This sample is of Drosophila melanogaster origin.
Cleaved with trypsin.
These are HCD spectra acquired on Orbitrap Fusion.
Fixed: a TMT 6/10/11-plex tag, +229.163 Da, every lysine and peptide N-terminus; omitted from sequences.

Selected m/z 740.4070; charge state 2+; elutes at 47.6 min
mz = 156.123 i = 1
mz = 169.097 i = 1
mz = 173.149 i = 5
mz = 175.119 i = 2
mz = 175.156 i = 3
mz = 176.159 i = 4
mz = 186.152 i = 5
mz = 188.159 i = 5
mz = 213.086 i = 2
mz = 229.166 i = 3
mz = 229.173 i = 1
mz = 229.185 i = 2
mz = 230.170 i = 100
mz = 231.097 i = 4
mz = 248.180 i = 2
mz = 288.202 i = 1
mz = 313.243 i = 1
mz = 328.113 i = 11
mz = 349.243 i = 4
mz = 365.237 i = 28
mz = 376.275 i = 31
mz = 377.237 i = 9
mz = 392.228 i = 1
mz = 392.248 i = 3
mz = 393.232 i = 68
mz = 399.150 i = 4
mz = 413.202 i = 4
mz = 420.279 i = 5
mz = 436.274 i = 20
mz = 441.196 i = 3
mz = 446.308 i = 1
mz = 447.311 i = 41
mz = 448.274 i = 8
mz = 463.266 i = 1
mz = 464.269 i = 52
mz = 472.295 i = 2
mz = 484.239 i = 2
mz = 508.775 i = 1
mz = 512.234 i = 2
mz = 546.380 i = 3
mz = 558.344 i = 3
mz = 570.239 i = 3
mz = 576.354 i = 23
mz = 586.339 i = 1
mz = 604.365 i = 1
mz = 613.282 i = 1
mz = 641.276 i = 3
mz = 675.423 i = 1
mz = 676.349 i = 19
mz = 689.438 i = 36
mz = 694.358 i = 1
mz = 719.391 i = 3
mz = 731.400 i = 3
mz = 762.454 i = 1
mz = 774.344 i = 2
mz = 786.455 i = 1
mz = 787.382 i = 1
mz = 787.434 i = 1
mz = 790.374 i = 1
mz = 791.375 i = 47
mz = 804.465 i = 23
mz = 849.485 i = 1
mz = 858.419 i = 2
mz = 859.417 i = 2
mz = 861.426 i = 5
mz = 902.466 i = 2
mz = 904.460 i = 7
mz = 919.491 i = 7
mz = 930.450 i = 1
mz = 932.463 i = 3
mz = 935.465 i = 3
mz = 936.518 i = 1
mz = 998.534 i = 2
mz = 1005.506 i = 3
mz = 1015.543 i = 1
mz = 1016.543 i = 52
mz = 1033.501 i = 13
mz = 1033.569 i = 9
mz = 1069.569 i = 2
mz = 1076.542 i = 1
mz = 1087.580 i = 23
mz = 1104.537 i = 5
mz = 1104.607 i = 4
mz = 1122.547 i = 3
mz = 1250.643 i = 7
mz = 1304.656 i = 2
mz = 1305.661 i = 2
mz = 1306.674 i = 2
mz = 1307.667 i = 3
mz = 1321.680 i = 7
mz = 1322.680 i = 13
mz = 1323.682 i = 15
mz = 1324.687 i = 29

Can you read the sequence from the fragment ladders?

Precursor at m/z 740.4070 and 2+, hence neutral mass 1478.799 Da.

Beginning at water plus a proton (19.018), read the y ions from the C-terminus:
y1 376.275: +357.257 = K(+229.16)
y2 447.311: +71.036 = A
y3 576.354: +129.043 = E
y4 689.438: +113.084 = L/I
y5 804.465: +115.027 = D
y6 919.491: +115.026 = D
y7 1016.543: +97.052 = P
y8 1087.580: +71.037 = A
Mass difference, last y ion to MH+: 392.23 = Y with the terminal +229.16

The b ions, taken from the N-terminus, build up from a proton (1.007):
b1 393.232: +392.225 = Y with the terminal +229.16
b2 464.269: +71.037 = A
b4 676.349: +212.080 = a gap that may be D + P (this step gives no order)
b5 791.375: +115.026 = D
b6 904.460: +113.085 = L/I
b7 1033.501: +129.041 = E
b8 1104.537: +71.036 = A
Gap between the last b ion and the whole peptide (MH+, less water): 357.26 = K(+229.16)

The matched peptide reads YAPDDIEAK and has a calculated mass of 1478.802 Da. Note that the steps do not separate L from I.

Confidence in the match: high, 99%
Matched peaks:
mz,ion
169.097,int AP
213.086,int PD
230.170,cleaved tag
328.113,int PDD
365.237,a1
376.275,y1
393.232,b1
399.150,int APDD
436.274,a2
441.196,int PDDI
447.311,y2
464.269,b2
508.775,y7^2+
558.344,y3-H2O
570.239,int PDDIE
576.354,y3
641.276,int PDDIEA
676.349,b4
689.438,y4
731.400,prec-H2O^2+
786.455,y5-H2O
787.434,y5-NH3
791.375,b5
804.465,y5
902.466,y6-NH3
904.460,b6
919.491,y6
998.534,y7-H2O
1005.506,a7
1016.543,y7
1033.501,b7
1069.569,y8-H2O
1076.542,a8
1087.580,y8
1104.537,b8